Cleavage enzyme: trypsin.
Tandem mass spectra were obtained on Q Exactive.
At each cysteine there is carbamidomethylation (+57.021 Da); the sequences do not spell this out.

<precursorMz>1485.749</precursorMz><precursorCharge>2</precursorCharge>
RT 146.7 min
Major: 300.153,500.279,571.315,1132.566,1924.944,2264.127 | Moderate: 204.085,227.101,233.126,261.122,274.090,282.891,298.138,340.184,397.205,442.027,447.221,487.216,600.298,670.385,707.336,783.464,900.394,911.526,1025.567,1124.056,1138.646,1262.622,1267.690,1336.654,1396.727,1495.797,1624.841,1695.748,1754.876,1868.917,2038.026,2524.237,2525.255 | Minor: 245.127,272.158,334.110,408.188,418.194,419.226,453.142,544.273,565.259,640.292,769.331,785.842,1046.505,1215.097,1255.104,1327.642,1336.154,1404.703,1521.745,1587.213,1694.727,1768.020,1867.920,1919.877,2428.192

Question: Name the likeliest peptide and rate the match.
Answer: AEVFPYPEIGNEEVEEINQLVAPVER
Match confidence: good
Could also be: nothing close

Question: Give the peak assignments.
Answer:
227.101 → int. PE
233.126 → int. PY-28
245.127 → int. FP
261.122 → int. PY
272.158 → a3
300.153 → b3
340.184 → int. PEI
397.205 → int. PEIG
408.188 → int. FPY
419.226 → a4
447.221 → b4
487.216 → int. PYPE
500.279 → y4
544.273 → b5
571.315 → y5
600.298 → int. PYPEI
640.292 → int. PEIGNE
670.385 → y6
707.336 → b6
783.464 → y7
911.526 → y8
1025.567 → y9
1046.505 → b9
1124.056 → y20-17^2
1132.566 → y20^2
1138.646 → y10
1262.622 → y22^2
1267.690 → y11
1327.642 → y23-17^2
1336.154 → y23^2
1336.654 → y23^2 iso1
1396.727 → y12
1495.797 → y13
1624.841 → y14
1867.920 → y16
1924.944 → y17
2038.026 → y18
2264.127 → y20
2524.237 → y22
2525.255 → y22 iso1

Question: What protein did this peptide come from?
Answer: Complex I assembly factor ACAD9, mitochondrial (ACAD9, A0A671WD65), residues 62 to 87.